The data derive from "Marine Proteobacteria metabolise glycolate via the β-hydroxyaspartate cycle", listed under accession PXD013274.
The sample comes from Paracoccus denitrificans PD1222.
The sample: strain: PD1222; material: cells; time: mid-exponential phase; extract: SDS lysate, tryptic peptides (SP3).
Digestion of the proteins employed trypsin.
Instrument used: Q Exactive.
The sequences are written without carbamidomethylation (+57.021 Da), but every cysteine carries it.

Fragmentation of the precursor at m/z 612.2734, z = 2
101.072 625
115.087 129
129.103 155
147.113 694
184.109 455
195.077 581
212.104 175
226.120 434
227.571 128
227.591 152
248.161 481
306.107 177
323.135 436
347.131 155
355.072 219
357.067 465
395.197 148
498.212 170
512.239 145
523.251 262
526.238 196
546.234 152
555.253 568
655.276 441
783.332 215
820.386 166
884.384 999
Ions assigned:
884.38,y7
147.11,y1
101.07,imm. Q
195.08,b2-NH3
555.25,y9^2
248.16,y2
184.11,a2
655.28,y5
323.14,b3-NH3
226.12,internal PQ
523.25,y9-CH4SO^2
783.33,y6
526.24,y4
212.10,b2
498.21,y8-NH3^2
820.39,y7-CH4SO
129.10,y1-H2O
395.20,y3
Sequence: NPQTQEMM[Oxidation]TK
Posterior probability: 0.90
Competing matches: NPQTQEM[Oxidation]MTK (confidence 0.10)
Mods: oxidation on M8 | Molecular formula: C48H82N14O19S2 | Calculated mass: 1222.5322 Da | Error: +0.0 ppm | Share of listed intensity explained: 81% | Backbone bonds with an ion: 9 of 9 | Species: Paracoccus denitrificans | Measured neutral mass: 1222.532 Da